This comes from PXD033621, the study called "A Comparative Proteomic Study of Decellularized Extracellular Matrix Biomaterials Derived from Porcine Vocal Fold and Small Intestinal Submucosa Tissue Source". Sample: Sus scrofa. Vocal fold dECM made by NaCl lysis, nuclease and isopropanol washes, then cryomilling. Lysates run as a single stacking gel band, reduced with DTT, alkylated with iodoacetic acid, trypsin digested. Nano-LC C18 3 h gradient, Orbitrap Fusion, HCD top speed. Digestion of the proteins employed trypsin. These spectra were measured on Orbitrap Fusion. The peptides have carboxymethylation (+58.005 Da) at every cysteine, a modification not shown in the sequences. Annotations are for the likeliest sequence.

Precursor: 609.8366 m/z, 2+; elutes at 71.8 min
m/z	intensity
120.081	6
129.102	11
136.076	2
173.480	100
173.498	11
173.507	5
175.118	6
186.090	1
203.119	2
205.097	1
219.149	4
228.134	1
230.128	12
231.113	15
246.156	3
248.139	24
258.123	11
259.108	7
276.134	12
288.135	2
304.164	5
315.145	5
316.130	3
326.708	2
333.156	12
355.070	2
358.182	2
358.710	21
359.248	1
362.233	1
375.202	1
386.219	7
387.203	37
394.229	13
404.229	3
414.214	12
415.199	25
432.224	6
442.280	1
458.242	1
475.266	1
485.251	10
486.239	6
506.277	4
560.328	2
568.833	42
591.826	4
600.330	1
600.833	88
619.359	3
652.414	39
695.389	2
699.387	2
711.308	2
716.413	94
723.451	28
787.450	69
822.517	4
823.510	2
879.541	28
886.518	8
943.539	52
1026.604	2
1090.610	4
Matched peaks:
| m/z | ion |
|---|---|
| 175.12 | y_1 |
| 246.16 | y_2 |
| 506.28 | y_4 |
| 619.36 | y_5 |
| 716.41 | y_6 |
| 358.71 | y_6²⁺ |
| 787.45 | y_7 |
| 394.23 | y_7²⁺ |
| 886.52 | y_8 |
| 943.54 | y_9 |
| 1090.61 | y_10 |
| 276.13 | b_2 |
| 333.16 | b_3 |
| 432.22 | b_4 |
| 442.28 | y_4-CH4SO |
| 652.41 | y_6-CH4SO |
| 699.39 | y_6-NH3 |
| 326.71 | y_6-CH4SO²⁺ |
| 723.45 | y_7-CH4SO |
| 362.23 | y_7-CH4SO²⁺ |
| 822.52 | y_8-CH4SO |
| 879.54 | y_9-CH4SO |
| 1026.60 | y_10-CH4SO |
| 258.12 | b_2-H2O |
| 259.11 | b_2-NH3 |
| 315.15 | b_3-H2O |
| 316.13 | b_3-NH3 |
| 414.21 | b_4-H2O |
| 415.20 | b_4-NH3 |
| 485.25 | b_5-H2O |
| 486.24 | b_5-NH3 |
| 695.39 | b_7-H2O |
| 248.14 | a_2 |
| 404.23 | a_4 |
| 600.83 | precursor-H2O²⁺ |
| 205.10 | int FG |
| 228.13 | int GVA |
| 304.16 | int FGV |
| 358.18 | int PLM(+15.99) |
| 375.20 | int FGVA |
| 120.08 | Imm-F |
Putative peptide: QFGVAPLM(+15.99)IAR [firm, 99%]
PTMs: oxidation on M8 | Theoretical neutral mass: 1217.6591 Da | Error: -0.3 ppm | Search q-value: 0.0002 | Order not fixed by the main ion series: M8-I9